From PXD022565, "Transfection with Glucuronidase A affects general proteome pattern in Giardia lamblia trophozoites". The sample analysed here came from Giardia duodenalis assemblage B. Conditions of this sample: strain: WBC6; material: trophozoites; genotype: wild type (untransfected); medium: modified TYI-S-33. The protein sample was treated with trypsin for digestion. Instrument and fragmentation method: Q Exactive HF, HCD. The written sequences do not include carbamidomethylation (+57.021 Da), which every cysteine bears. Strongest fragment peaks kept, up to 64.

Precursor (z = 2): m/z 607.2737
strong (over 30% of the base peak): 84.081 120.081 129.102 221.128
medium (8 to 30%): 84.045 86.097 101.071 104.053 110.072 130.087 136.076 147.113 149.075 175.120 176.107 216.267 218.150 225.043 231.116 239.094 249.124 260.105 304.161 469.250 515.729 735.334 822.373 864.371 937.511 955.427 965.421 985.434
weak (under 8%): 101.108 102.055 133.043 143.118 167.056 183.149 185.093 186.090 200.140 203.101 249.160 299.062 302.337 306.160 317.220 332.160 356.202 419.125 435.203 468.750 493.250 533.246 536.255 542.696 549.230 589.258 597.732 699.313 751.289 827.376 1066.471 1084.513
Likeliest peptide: FTTECEEVAK
ID confidence: near certain
Modifications: only the fixed ones; Explained intensity: 50%; Bonds covered: 7 of 9; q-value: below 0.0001; Neutral mass: 1212.533 Da; Residues whose order the peaks leave open: C5-E7
Fragment assignments: 84.045 (immonium E-H2O); 84.081 (immonium K-NH3); 101.108 (immonium K); 102.055 (immonium E); 120.081 (immonium F); 129.102 (y1-H2O); 130.087 (y1-NH3); 133.043 (immonium C(cam)); 147.113 (y1); 200.140 (y2-H2O); 218.150 (y2); 221.128 (a2); 231.116 (b2-H2O); 249.124 (b2); 317.220 (y3); 332.160 (b3-H2O); 419.125 (int ECE); 735.334 (y6); 864.371 (y7); 965.421 (y8); 1066.471 (y9)
Probable co-eluting peptide: MQQQYTEMR, 2+, precursor 607.77. Ions: 175.120 (y1); 260.105 (b2); 306.160 (y2); 435.203 (y3); 699.313 (y5); 827.376 (y6); 955.427 (y7)